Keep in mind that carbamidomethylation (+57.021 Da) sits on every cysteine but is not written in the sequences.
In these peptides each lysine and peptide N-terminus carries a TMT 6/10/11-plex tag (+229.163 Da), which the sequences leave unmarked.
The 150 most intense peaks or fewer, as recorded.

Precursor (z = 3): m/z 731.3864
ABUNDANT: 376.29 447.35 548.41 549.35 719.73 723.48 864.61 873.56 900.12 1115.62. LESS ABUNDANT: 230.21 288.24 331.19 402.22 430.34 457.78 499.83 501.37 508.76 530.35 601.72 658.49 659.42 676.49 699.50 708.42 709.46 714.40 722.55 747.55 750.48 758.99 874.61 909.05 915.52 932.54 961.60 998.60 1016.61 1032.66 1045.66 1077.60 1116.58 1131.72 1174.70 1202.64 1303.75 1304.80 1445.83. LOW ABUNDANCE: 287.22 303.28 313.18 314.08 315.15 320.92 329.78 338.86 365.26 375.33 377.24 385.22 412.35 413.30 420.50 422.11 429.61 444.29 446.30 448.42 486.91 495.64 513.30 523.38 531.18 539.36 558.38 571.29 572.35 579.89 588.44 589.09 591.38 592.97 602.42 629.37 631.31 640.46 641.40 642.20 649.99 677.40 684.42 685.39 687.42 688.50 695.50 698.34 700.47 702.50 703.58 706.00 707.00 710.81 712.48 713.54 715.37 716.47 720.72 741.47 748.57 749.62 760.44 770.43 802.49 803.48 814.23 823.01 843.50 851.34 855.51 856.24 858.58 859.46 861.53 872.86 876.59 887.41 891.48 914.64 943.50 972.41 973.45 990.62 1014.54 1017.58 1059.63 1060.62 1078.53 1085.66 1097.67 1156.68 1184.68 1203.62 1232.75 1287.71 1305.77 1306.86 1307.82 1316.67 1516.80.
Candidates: no reliable match
Observed mass: 2191.137 Da

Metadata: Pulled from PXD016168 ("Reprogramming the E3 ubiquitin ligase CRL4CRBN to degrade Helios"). The specimen is from Homo sapiens. For digestion, trypsin was used. Fragmentation by CID; spectra measured on Orbitrap Fusion Lumos. Low-resolution MS/MS; allow 0.5 m/z on fragment masses.